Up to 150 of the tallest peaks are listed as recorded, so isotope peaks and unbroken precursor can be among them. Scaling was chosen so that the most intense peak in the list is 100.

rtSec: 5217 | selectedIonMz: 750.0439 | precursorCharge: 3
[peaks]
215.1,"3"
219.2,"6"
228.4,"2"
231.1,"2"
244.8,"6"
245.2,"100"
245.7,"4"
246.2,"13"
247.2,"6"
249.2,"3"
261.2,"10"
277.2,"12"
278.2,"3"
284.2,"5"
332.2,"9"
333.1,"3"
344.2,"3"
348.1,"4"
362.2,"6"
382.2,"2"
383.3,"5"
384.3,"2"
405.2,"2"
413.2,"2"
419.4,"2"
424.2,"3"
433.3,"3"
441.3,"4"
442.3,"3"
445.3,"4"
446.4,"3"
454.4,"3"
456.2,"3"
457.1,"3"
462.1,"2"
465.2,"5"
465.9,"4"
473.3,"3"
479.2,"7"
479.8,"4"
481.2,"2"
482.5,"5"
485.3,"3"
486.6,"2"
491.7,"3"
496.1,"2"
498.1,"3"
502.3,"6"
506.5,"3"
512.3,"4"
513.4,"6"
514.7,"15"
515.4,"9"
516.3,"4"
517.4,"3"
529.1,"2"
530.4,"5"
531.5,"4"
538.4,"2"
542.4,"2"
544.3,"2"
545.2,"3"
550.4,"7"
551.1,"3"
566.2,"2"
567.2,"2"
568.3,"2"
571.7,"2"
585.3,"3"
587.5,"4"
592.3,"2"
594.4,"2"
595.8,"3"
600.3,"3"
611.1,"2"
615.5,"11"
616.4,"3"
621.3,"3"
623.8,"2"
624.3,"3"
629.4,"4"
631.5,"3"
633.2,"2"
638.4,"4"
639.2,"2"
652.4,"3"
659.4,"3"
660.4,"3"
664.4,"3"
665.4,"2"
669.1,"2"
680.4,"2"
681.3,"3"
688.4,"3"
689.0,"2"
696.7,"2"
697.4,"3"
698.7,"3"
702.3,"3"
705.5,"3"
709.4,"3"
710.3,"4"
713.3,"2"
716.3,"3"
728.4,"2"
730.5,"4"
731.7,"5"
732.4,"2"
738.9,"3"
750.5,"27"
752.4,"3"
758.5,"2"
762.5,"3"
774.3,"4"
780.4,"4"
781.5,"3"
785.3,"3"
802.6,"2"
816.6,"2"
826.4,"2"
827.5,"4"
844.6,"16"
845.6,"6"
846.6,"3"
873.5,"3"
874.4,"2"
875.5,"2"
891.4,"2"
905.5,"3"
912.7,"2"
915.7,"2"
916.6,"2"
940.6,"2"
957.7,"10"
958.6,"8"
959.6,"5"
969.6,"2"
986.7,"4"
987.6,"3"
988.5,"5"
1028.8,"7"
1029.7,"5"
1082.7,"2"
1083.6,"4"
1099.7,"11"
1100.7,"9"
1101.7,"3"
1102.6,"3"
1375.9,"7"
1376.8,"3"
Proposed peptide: M(+15.99)LALGIDNIAAFEFVDAPVPE (99%)
Elemental formula: C103H158N22O32S | Theoretical neutral mass: 2247.1133 Da | Explained intensity: 33% | Bond coverage: 14 of 20
Explained peaks: [(245.2, "y2"), (261.2, "b2"), (332.2, "b3"), (441.3, "y4"), (445.3, "b4"), (502.3, "b5"), (512.3, "y5"), (514.7, "b10++"), (615.5, "b6"), (616.4, "b6 isotope"), (730.5, "b7"), (844.6, "b8"), (845.6, "b8 isotope"), (873.5, "y8"), (874.4, "y8 isotope"), (957.7, "b9"), (958.6, "b9 isotope"), (1099.7, "b11"), (1100.7, "b11 isotope")]

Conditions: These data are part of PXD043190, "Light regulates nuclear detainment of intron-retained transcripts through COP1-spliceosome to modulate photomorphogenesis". This one is from Arabidopsis thaliana. Sample conditions: genotype: DCS4 overexpression (Flag tag); treatment: immunoprecipitation bait DCS4 (Flag tag). Digestion of the proteins employed trypsin. Mass spectrometer: Orbitrap Fusion. Fragmentation method: HCD. Fragment masses are of low resolution, good to about 0.5 m/z.